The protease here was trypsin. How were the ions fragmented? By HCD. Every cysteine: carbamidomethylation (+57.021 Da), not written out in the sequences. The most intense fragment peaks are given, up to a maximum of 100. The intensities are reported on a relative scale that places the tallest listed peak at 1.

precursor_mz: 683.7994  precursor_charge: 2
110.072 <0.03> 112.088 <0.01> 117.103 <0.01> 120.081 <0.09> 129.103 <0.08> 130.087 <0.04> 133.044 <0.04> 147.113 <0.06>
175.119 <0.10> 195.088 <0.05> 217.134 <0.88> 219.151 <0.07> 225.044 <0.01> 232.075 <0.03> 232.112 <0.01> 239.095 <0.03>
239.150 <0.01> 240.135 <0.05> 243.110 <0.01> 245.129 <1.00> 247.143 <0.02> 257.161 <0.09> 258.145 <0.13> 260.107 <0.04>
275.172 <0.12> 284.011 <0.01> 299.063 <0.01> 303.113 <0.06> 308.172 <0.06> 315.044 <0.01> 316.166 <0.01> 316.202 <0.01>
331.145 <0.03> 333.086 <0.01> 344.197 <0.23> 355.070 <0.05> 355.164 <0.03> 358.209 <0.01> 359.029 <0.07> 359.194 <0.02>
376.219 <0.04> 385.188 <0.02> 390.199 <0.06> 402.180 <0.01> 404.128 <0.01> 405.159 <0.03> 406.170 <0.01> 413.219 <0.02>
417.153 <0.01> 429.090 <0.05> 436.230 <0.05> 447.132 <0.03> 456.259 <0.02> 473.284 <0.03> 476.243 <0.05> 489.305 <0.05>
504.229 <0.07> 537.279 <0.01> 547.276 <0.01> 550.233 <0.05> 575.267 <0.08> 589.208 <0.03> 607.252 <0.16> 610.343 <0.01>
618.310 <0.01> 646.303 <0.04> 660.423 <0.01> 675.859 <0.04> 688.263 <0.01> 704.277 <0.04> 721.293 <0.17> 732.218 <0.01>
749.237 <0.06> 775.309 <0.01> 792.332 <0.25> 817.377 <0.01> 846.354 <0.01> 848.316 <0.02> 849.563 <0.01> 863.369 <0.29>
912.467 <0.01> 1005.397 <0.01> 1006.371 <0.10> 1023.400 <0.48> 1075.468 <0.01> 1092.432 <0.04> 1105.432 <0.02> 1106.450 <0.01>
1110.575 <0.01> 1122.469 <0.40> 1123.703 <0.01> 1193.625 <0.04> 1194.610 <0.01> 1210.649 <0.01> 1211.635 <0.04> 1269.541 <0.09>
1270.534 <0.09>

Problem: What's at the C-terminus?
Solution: It is lysine (K).

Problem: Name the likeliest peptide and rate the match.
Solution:
#1 PFVCAANGCDQK (0.99)

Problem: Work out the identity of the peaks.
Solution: 120.081 -> immonium F, 129.103 -> y1-H2O, 130.087 -> y1-NH3, 133.044 -> immonium C(cam), 147.113 -> y1, 217.134 -> a2, 219.151 -> FV-CO internal, 232.075 -> CA internal, 232.112 -> VC-CO internal, 243.110 -> ANG internal, 245.129 -> b2, 247.143 -> FV internal, 257.161 -> y2-H2O, 258.145 -> y2-NH3, 260.107 -> VC internal, 275.172 -> y2, 303.113 -> CAA internal, 316.202 -> a3, 331.145 -> VCA internal, 333.086 -> GCD internal, 344.197 -> b3, 390.199 -> y3, 402.180 -> VCAA internal, 417.153 -> CAAN internal, 447.132 -> NGCD internal, 504.229 -> b4, 550.233 -> y4, 575.267 -> b5, 607.252 -> y5, 618.310 -> a6, 646.303 -> b6, 721.293 -> y6, 775.309 -> y7-NH3, 792.332 -> y7, 863.369 -> y8, 1005.397 -> y9-H2O, 1006.371 -> y9-NH3, 1023.400 -> y9, 1092.432 -> b10, 1122.469 -> y10, 1269.541 -> y11, 1270.534 -> y11 iso1
Probable second peptide in the scan: RTQQMLHGLQR (2+), giving 175.119 -> y1, 473.284 -> y4, 610.343 -> y5, 1193.625 -> b10, 1211.635 -> y10